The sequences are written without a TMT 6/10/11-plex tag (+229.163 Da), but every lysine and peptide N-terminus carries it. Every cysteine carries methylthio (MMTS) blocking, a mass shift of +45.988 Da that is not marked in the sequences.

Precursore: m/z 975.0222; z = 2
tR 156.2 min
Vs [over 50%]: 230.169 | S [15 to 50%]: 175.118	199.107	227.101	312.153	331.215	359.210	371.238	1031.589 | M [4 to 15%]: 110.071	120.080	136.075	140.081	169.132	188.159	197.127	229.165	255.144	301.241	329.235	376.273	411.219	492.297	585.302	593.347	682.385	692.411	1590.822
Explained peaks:
| m/z | ion |
|---|---|
| 230.169 | intact tag |
| 359.210 | b1 |
| 175.118 | y1 |
| 371.238 | y3 |
| 312.153 | internal-PVD |
| 331.215 | a1 |
| 682.385 | y6 |
| 1590.822 | y14 |
| 585.302 | b3 |
| 255.144 | y2-NH3 |
| 411.219 | internal-PVDV |
Assignment: EPEPEIITEPVDVPR [very likely]
Modifications: only the fixed ones
Intensity explained: 58%
Bond coverage: 5 of 14
Taxon: Rattus norvegicus
Residues the ladder does not order: P2-E3, P4-E9, P10-D12, V13-P14

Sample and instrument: Species in the dataset: Mus musculus and Rattus norvegicus. The peptides come from proteins digested with trypsin. Data were collected on Q Exactive HF.